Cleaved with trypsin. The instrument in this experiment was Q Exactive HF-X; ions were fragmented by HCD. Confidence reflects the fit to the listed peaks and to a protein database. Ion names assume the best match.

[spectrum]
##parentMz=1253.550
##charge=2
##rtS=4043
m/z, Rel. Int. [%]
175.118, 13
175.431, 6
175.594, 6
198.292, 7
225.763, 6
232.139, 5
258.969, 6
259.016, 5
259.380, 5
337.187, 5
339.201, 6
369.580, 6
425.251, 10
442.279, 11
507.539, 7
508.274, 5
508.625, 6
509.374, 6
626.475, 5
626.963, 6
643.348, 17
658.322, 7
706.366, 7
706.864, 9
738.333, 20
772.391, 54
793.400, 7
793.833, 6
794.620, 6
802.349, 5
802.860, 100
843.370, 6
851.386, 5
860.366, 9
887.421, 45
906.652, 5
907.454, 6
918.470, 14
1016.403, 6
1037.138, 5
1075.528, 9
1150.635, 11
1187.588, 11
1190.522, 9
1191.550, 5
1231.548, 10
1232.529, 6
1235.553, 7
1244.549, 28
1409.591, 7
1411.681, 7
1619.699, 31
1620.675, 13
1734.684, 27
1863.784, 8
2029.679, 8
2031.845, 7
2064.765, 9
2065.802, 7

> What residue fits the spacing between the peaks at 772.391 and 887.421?
The distance between the peaks is 115.030, which fits the residue mass of aspartate (D), 115.027.

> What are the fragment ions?
175.118 → y1
232.139 → y2
442.279 → y4
643.348 → y6
772.391 → y7
887.421 → y8
1190.522 → y11
738.333 → y13 2+
802.860 → y14 2+
860.366 → y15 2+
658.322 → b6
1619.699 → b14
1734.684 → b15
1863.784 → b16
425.251 → y4-NH3
851.386 → y15-H2O 2+
1244.549 → p-H2O 2+

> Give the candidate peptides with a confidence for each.
[Gln->pyro-Glu]-QFSIQAEDERESTDDESNPLGR
Estimated confidence: very strong